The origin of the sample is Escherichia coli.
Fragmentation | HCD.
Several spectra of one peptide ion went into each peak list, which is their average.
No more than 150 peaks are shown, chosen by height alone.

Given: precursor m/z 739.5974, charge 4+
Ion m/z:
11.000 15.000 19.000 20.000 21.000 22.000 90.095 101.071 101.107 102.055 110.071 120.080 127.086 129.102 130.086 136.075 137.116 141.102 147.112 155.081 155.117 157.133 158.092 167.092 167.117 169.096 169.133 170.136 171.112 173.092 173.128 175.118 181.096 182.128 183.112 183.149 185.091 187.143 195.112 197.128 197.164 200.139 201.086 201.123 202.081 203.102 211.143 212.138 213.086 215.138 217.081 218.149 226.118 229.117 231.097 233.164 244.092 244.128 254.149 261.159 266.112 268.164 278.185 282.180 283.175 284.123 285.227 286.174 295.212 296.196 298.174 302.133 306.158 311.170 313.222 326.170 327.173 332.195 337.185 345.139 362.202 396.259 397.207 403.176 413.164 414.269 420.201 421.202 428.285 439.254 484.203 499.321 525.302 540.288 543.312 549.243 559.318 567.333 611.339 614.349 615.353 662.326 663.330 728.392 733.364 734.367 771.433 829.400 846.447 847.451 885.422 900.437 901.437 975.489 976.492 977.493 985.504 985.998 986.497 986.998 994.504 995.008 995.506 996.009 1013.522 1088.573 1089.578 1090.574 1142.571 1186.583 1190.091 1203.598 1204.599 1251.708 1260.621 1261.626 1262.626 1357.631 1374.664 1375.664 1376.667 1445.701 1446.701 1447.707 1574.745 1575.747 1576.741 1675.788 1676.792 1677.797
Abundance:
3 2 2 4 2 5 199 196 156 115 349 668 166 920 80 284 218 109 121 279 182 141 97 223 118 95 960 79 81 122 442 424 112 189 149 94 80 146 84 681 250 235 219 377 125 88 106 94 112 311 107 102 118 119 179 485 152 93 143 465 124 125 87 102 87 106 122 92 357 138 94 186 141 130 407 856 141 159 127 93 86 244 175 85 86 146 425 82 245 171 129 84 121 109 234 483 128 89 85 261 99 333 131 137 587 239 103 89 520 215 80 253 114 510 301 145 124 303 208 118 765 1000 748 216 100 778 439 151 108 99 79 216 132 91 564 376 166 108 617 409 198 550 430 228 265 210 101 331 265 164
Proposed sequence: TGAGM[Oxidation]MDC[Carbamidomethyl]KKALTEANGDIELAIENMR
Confidence: 50%
Other candidates: TGAGMM[Oxidation]DC[Carbamidomethyl]KKALTEANGDIELAIENMR 50%
The fragments leave the site open.
Protein match: Elongation factor Ts (tsf, P0A6P1); Location: 16-42
Explained peaks for the first candidate:
mz,ion
175.118,y(1)
306.158,y(2)
420.201,y(3)
549.243,y(4)
662.326,y(5)
733.364,y(6)
846.447,y(7)
975.489,y(8)
1088.573,y(9)
1203.598,y(10)
1260.621,y(11)
1374.664,y(12)
1445.701,y(13)
1574.745,y(14)
1675.788,y(15)
994.504,y(18)²⁺
158.092,y(1)-NH3
403.176,y(3)-NH3
1186.583,y(10)-NH3
1357.631,y(12)-NH3
985.504,y(18)-H2O²⁺
985.998,y(18)-NH3²⁺
268.164,internal ALT-H2O
284.123,internal TEA-H2O
286.174,internal ALT
302.133,internal TEA
313.222,internal KAL
414.269,internal KALT
101.107,imm K
102.055,imm E
421.202,y(3) iso1
663.330,y(5) iso1
734.367,y(6) iso1
847.451,y(7) iso1
976.492,y(8) iso1
977.493,y(8) iso2
986.497,y(18)-NH3²⁺ iso1
986.998,y(18)-NH3²⁺ iso2
995.008,y(18)²⁺ iso1
995.506,y(18)²⁺ iso2
996.009,y(18)²⁺ iso3
1089.578,y(9) iso1
1090.574,y(9) iso2
1204.599,y(10) iso1
1261.626,y(11) iso1
1262.626,y(11) iso2
1375.664,y(12) iso1
1376.667,y(12) iso2
1446.701,y(13) iso1
1447.707,y(13) iso2
1575.747,y(14) iso1
1576.741,y(14) iso2
1676.792,y(15) iso1
1677.797,y(15) iso2